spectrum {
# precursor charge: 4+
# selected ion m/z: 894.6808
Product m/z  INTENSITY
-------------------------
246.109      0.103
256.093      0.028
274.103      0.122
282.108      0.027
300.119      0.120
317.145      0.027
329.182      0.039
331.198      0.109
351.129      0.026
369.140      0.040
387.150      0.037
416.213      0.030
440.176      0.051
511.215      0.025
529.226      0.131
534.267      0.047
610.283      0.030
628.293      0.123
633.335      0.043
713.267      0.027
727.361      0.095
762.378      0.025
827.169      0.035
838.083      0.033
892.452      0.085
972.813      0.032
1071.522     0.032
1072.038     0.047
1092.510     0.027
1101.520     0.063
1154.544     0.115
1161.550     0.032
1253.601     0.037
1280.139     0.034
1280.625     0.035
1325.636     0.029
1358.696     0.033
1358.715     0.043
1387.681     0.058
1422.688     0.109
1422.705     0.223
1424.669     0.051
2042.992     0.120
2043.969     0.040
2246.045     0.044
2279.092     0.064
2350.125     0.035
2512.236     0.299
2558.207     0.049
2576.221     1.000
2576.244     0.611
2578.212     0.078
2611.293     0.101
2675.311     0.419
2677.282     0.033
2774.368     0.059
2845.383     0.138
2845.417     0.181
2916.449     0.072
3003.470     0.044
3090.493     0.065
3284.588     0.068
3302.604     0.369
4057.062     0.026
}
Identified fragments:
246.109: a3+
256.093: b3-H2O+
274.103: b3+
282.108: int. SPD-H2O
300.119: int. SPD
317.145: int. SSAA
329.182: int. SAAV
331.198: y3+
387.150: int. SPDS
529.226: int. PDSSAA
534.267: int. PEAHV
633.335: int. PEAHVV
713.267: b8-H2O+
892.452: y23+++
972.813: y26+++
1071.522: y18++
1101.520: y30+++
1325.636: y11+
1358.696: y12-CH4SO+
1387.681: y24++
1422.705: y12+
1424.669: b27-NH3++
2042.992: y17+
2279.092: y19+
2350.125: y20+
2512.236: y22-CH4SO+
2558.207: y22-H2O+
2576.244: y22+
2611.293: y23-CH4SO+
2675.311: y23+
2774.368: y24+
2845.417: y25+
2916.449: y26+
3003.470: y27+
3090.493: y28+
3284.588: y30-H2O+
3302.604: y30+
Candidate: [Acetyl]-SGSPDSSAAVVPEAHVVETYQPPKEM[Oxidation]LENHPSK
Match probability: 90%
Chemical formula: C154H239N41O55S | Theoretical neutral mass: 3574.6886 Da | Error: +1.5 ppm | Bonds covered: 15 of 32 | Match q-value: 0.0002 | Protein's organism: Sordaria macrospora

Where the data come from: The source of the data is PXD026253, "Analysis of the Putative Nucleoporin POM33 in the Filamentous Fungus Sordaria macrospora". The sample derives from Sordaria macrospora. Sample conditions: material: mycelium; medium: biomalt maize medium (BMM), liquid; time: 3 days growth; extract: anti-TagRFP-T pulldown, in-gel tryptic digest. Protease for the digest: trypsin. MS/MS acquired on Q Exactive HF. The peak lists were processed by MaxQuant, which moves fragments of known charge to their 1+ m/z.